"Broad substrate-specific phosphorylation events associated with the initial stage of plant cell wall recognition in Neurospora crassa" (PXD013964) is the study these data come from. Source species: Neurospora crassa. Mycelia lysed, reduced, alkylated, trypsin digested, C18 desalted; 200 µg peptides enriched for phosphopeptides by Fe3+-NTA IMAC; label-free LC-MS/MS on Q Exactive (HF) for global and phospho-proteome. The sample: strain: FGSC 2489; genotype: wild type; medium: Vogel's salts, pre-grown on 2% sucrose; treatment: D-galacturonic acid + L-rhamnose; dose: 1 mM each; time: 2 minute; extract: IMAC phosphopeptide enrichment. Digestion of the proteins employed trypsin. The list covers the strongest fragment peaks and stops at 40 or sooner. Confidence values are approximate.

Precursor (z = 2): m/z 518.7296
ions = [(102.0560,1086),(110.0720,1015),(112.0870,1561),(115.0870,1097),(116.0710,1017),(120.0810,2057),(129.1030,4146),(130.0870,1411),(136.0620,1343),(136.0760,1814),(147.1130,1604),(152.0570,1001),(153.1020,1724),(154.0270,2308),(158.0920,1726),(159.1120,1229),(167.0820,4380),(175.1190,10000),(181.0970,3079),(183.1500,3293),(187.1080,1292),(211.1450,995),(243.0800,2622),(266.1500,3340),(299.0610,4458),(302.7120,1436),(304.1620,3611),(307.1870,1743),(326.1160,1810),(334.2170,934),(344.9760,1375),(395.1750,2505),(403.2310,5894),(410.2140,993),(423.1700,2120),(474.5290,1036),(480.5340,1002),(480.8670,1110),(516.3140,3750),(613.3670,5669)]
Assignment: (-17.03)-QMT(+79.97)PIVER
Confidence: very strong
Mods: cyclisation to pyroglutamate on the N-terminus and phosphorylation on T3 | Chemical formula: C41H70N11O16PS | Error: -1.3 ppm | Cleavages seen: 6 of 7 | Protein: BIR-domain-containing protein (NCU06621, Q7S9P5)
Annotation: 175.1190 -> y1, 304.1620 -> y2, 403.2310 -> y3, 516.3140 -> y4, 613.3670 -> y5, 307.1870 -> y5^2+, 243.0800 -> b2, 158.0920 -> y1-NH3, 326.1160 -> b3-H3PO4, 423.1700 -> b4-H3PO4, 183.1500 -> internal-PI-CO, 211.1450 -> internal-PI, 102.0560 -> E immonium, 112.0870 -> R-NH3 immonium